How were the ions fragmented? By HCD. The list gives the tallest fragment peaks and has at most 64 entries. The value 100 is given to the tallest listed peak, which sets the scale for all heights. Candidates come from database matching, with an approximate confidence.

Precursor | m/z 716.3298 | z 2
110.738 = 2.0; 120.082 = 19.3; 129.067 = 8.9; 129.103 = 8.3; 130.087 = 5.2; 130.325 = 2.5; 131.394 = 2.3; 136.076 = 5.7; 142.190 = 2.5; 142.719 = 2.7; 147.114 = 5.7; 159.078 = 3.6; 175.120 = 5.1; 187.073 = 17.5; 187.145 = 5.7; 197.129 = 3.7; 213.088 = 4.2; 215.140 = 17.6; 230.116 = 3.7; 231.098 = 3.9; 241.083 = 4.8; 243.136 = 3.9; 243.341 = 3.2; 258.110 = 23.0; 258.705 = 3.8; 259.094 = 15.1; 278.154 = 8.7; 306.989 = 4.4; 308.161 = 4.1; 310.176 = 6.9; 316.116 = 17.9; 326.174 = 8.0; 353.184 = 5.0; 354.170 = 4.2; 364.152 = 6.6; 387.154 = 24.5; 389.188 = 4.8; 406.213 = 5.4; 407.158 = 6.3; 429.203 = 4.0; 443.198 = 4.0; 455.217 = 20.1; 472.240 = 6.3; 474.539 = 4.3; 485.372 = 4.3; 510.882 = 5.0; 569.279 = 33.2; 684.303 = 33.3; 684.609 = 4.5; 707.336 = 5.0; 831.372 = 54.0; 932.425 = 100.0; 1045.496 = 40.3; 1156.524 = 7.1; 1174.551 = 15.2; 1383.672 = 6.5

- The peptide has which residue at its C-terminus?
  Lysine [K].

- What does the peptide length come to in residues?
  Peptide length = 12 residues.

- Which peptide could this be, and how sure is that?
  AGEELTFDYQMK (99%)

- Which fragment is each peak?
  932.425 y7
831.372 y6
1045.496 y8
684.303 y5
569.279 y4
387.154 b4
258.110 b3
120.082 imm F
316.116 internal GEE
215.140 internal LT
187.073 internal GE
1174.551 y9
259.094 internal EE
129.067 b2
278.154 y2
129.103 y1-H2O
364.152 internal TFD
407.158 internal DYQ
147.114 y1
187.145 internal LT-CO
136.076 imm Y
406.213 y3
130.087 y1-NH3
241.083 internal EE-H2O
389.188 y3-NH3
429.203 internal GEEL
231.098 internal EE-CO
243.136 internal EL
197.129 internal LT-H2O
230.116 a3
159.078 internal GE-CO

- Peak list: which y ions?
  y1, y2, y3, y4, y5, y6, y7, y8 and y9.

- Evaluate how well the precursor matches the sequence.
  Expected m/z 716.3267; deviation +4.4 ppm.

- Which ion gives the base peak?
  The peak at m/z 932.425 is assigned to y7, which represents the last 7 residues (TFDYQMK), charge 1+.